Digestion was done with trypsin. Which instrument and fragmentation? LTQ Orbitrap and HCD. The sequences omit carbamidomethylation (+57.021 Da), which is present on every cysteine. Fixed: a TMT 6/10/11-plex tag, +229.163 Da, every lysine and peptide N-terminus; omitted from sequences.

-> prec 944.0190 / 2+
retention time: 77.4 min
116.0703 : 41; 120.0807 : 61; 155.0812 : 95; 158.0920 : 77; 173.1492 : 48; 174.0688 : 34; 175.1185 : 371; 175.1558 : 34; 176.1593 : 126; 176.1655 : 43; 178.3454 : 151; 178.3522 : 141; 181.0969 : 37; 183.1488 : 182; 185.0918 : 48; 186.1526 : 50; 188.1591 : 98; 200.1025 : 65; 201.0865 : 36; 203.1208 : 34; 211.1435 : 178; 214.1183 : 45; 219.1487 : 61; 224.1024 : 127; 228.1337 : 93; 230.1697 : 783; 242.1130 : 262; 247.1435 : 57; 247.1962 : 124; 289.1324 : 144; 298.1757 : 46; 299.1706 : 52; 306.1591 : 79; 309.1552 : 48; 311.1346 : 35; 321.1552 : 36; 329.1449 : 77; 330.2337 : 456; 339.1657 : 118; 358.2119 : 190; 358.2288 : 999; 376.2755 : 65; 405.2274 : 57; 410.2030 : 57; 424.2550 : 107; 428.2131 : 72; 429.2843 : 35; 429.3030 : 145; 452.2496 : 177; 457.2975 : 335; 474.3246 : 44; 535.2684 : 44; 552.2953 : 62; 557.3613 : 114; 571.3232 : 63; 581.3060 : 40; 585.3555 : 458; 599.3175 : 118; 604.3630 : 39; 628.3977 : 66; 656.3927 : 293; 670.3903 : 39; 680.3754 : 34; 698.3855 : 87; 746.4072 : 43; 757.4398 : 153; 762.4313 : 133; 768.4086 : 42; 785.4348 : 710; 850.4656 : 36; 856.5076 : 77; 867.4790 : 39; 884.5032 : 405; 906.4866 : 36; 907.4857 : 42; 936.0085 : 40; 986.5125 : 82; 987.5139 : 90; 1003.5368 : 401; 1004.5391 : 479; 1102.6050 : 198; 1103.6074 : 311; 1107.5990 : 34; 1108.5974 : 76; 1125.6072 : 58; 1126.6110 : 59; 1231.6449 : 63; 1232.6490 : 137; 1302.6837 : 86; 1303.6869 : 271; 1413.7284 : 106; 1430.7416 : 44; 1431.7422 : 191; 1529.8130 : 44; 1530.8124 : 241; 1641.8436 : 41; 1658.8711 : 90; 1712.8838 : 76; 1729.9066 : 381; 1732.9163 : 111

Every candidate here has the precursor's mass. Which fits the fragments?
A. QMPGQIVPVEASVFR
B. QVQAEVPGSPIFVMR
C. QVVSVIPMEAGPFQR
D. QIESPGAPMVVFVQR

B, i.e. QVQAEVPGSPIFVMR.

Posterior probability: 0.99
Ion assignments:
| m/z | ion |
|---|---|
| 120.0807 | immonium F |
| 155.0812 | internal PG |
| 158.0920 | y1-NH3 |
| 175.1185 | y1 |
| 183.1488 | internal PI-CO |
| 185.0918 | internal SP |
| 200.1025 | internal QA |
| 201.0865 | internal AE |
| 211.1435 | internal PI |
| 219.1487 | internal FV-CO |
| 224.1024 | internal PGS-H2O |
| 228.1337 | internal VQ |
| 230.1697 | tag ion |
| 242.1130 | internal PGS |
| 247.1435 | internal FV |
| 289.1324 | y2-NH3 |
| 298.1757 | internal SPI |
| 299.1706 | internal VQA |
| 306.1591 | y2 |
| 311.1346 | internal QAE-H2O |
| 329.1449 | internal QAE |
| 330.2337 | a1 |
| 339.1657 | internal PGSP |
| 358.2119 | internal PIF |
| 358.2288 | b1 |
| 405.2274 | y3 |
| 428.2131 | internal VQAE |
| 429.3030 | a2 |
| 452.2496 | internal PGSPI |
| 457.2975 | b2 |
| 535.2684 | y4-NH3 |
| 552.2953 | y4 |
| 557.3613 | a3 |
| 585.3555 | b3 |
| 599.3175 | internal PGSPIF |
| 628.3977 | a4 |
| 656.3927 | b4 |
| 757.4398 | a5 |
| 762.4313 | y6 |
| 768.4086 | b5-NH3 |
| 785.4348 | b5 |
| 856.5076 | a6 |
| 867.4790 | b6-NH3 |
| 884.5032 | b6 |
| 906.4866 | y8 |
| 986.5125 | y9-NH3 |
| 987.5139 | y9-NH3 M+1 |
| 1003.5368 | y9 |
| 1004.5391 | y9 M+1 |
| 1102.6050 | y10 |
| 1107.5990 | b9-H2O |
| 1125.6072 | b9 |
| 1126.6110 | b9 M+1 |
| 1231.6449 | y11 |
| 1302.6837 | y12 |
| 1413.7284 | y13-NH3 |
| 1430.7416 | y13 |
| 1529.8130 | y14 |